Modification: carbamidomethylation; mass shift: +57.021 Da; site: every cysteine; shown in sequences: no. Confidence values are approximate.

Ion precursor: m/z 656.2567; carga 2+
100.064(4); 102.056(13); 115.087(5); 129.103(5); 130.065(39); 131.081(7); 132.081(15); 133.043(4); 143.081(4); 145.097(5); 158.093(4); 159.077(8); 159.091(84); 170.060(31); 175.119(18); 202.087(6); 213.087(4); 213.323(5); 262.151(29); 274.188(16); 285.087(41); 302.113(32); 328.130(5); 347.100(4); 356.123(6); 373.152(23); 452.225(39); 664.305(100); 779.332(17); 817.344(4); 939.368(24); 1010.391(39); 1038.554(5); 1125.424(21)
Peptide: WDACDPDGGYR
How sure: 99%
Chemical formula: C55H74N16O20S | Calculated monoisotopic mass: 1310.4986 Da | Precursor error: +0.2 ppm | Share of listed intensity explained: 62% | Bond coverage: 7 of 10 | Observed mass: 1310.499 Da | Stretches of unproven order: P6-D7, G8-Y10
Peak identities:
- 133.043: immonium C(cam)
- 158.093: y1-NH3
- 159.091: immonium W
- 175.119: y1
- 213.087: internal DP
- 302.113: b2
- 347.100: internal DAC
- 373.152: b3
- 452.225: y4
- 664.305: y6
- 779.332: y7
- 939.368: y8
- 1010.391: y9
- 1125.424: y10

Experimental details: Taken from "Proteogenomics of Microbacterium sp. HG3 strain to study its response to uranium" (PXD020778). Sampled organism(s): Microbacterium sp. Conditions of this sample: strain: HG3. Proteolytic enzyme: trypsin. The measurements were made on Q Exactive HF.